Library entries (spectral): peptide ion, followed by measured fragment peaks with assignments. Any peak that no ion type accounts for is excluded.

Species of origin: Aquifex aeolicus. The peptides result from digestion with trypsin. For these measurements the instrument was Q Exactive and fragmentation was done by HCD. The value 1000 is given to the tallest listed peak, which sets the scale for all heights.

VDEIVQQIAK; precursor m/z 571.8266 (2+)
187.107:254 = a2
201.123:1000 = y2-NH3
215.103:526 = b2
218.150:161 = y2
344.145:995 = b3
356.192:123 = internal VQQ
587.352:226 = y5
799.505:331 = y7
928.548:217 = y8
1043.567:353 = y9
How sure: 0.99

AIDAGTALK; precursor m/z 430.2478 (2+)
157.134:948 = a2
185.129:202 = b2
260.197:153 = y2
300.155:75 = b3
331.235:62 = y3
345.140:46 = internal DAGT
489.303:119 = y5
511.250:42 = b6-H2O
560.341:229 = y6
657.359:76 = y7-H2O
675.367:1000 = y7
How sure: 0.99

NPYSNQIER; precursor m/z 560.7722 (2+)
175.119:702 = y1
304.163:128 = y2
358.138:124 = b3-NH3
503.750:234 = y8²⁺
545.306:155 = y4
659.352:169 = y5
746.380:1000 = y6
909.441:211 = y7
How sure: 0.99

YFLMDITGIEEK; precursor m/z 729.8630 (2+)
217.136:80 = internal LM-CO
233.165:55 = internal FL-CO
245.132:32 = internal LM
247.074:18 = internal MD
258.144:45 = y2-H2O
261.159:56 = internal FL
276.155:68 = y2
283.144:1000 = a2
311.139:713 = b2
360.158:78 = internal LMD
387.187:128 = y3-H2O
401.204:32 = internal TGIE
405.197:112 = y3
424.223:159 = b3
507.223:20 = internal FLMD
575.303:191 = y5
676.350:291 = y6
789.435:202 = y7
904.461:424 = y8
1017.487:20 = y9-H2O
1035.501:554 = y9
1130.570:25 = y10-H2O
1148.586:548 = y10
1295.651:69 = y11
How sure: 0.99